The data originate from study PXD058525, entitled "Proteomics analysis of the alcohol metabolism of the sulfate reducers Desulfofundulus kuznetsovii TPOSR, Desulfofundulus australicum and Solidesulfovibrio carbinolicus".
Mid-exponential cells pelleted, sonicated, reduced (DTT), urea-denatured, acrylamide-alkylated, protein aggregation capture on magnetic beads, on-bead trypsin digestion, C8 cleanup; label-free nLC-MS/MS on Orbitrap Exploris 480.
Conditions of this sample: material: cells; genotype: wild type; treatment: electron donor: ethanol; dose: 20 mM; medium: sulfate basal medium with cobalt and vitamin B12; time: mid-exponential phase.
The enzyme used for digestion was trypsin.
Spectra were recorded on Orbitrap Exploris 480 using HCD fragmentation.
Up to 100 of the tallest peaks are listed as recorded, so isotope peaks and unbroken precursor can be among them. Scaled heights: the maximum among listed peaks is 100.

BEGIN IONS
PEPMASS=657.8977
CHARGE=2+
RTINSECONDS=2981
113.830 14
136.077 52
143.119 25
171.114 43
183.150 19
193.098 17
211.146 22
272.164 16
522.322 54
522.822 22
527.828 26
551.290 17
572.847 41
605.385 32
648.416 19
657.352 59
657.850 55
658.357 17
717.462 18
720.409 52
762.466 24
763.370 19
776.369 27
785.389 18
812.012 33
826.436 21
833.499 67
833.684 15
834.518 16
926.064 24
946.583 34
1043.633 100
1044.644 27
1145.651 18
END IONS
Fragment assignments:
- y5, 605.385
- y6 +D, 720.409
- y7 +L, 833.499
- y8 +L, 946.583
- y9 +P, 1043.633
- y9(2+), 522.322
- y10(2+) +T, 572.847
- b2 +AV, 171.114
- b3 +T, 272.164
- a2, 143.119
- int. PL-CO, 183.150
- int. PL, 211.146
- y9(2+)+i, 522.822
- y9+i, 1044.644
Proposed sequence: AVTPLLDLFLGR (confident, 99%)
Mass error: +7.7 ppm | Bonds covered: 6 of 11 | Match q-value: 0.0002 | Protein: Iron ABC transporter substrate-binding protein (C3Y92_01385, A0A4V0YQD9) | Neutral mass: 1313.781 Da | Stretches of unproven order: A1-V2, L8-R12